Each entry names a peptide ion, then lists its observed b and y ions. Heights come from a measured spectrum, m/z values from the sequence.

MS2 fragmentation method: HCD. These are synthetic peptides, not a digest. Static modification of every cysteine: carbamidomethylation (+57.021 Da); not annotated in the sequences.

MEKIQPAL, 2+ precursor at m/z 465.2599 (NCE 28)
132.1019 (36) (y1)
203.1390 (17) (y2)
261.0904 (33) (b2)
300.1918 (100) (y3)
315.6676 (7) (b5(2+))
364.1940 (49) (b6(2+))
389.1853 (10) (b3)
399.7126 (38) (b7(2+))
428.2504 (7) (y4)
502.2694 (20) (b4)
541.3344 (1) (y5)
630.3279 (65) (b5)
669.4294 (45) (y6)
727.3807 (4) (b6)
798.4720 (46) (y7)

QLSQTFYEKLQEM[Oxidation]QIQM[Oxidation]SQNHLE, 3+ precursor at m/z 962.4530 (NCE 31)
242.1499 (100) (b2)
329.1819 (41) (b3)
398.2034 (38) (y3)
512.2463 (26) (y4)
640.3049 (10) (y5)
727.3369 (59) (y6)
874.3723 (46) (y7)
944.9482 (11) (y15(2+))
997.4625 (12) (b8)
1002.4309 (64) (y8)
1115.5150 (42) (y9)
1215.0592 (12) (y19(2+))

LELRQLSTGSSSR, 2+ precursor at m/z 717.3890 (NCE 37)
175.1190 (21) (y1)
243.1339 (26) (b2)
262.1510 (3) (y2)
436.2150 (3) (y4)
493.2365 (8) (y5)
512.3191 (12) (b4)
539.7836 (5) (y10(2+))
594.2842 (8) (y6)
596.3256 (100) (y11(2+))
640.3777 (4) (b5)
660.8469 (3) (y12(2+))
681.3162 (26) (y7)
753.4617 (5) (b6)
794.4003 (19) (y8)
840.4938 (3) (b7)
922.4589 (28) (y9)
941.5414 (3) (b8)
998.5629 (4) (b9)
1085.5950 (4) (b10)
1172.6270 (4) (b11)
1259.6591 (3) (b12)